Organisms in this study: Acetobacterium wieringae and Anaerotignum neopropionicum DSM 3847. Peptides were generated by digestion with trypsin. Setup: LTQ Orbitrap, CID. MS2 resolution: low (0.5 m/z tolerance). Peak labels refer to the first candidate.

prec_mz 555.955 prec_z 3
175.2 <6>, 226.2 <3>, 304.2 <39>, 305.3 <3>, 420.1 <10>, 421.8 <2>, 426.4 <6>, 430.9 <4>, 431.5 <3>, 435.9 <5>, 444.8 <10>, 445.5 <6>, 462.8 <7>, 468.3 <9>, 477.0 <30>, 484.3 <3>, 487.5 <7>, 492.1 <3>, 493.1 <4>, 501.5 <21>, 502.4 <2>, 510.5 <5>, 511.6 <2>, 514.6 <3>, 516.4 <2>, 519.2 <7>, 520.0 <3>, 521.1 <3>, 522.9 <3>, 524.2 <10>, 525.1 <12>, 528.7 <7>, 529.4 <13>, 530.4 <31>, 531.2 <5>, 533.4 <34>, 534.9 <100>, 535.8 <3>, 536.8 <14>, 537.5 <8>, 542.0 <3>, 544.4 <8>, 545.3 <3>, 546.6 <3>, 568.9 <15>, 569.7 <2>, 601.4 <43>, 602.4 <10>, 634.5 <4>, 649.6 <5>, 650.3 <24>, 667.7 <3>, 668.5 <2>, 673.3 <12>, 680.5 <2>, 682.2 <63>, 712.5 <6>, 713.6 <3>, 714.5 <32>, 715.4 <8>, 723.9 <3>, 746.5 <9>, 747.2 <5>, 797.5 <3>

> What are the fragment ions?
  175.2 y1 +R
  304.2 y2 +E
  530.4 y4 +PE
  601.4 y5 +A
  426.4 y7(2+) +HL
  634.5 y11(2+)
  712.5 y12(2+) +R
  533.4 b9(2+)
  568.9 b10(2+) +A
  682.2 b12(2+) +PE
  746.5 b13(2+) +E
  226.2 b2-NH3
  797.5 b7-H2O
  477.0 y8(2+) or b8(2+)
  714.5 y6 or b6
  531.2 y4 isotope
  602.4 y5 isotope

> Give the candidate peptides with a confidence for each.
NKRPAM[+15.9949]THLAPEER
Reliability: 0.99

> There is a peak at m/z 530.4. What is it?
m/z 530.4, ion y4, the last 4 residues (PEER), charge 1+.

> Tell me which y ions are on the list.
y1, y2, y4, y5, y7, y11 and y12.

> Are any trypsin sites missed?
No cut occurred after K2, so the count is 1.

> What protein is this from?
Molybdopterin-dependent oxidoreductase (FXB42_01835, A0A5D0WW32, Acetobacterium wieringae), residues 532 to 545 (shared; other genes: 1).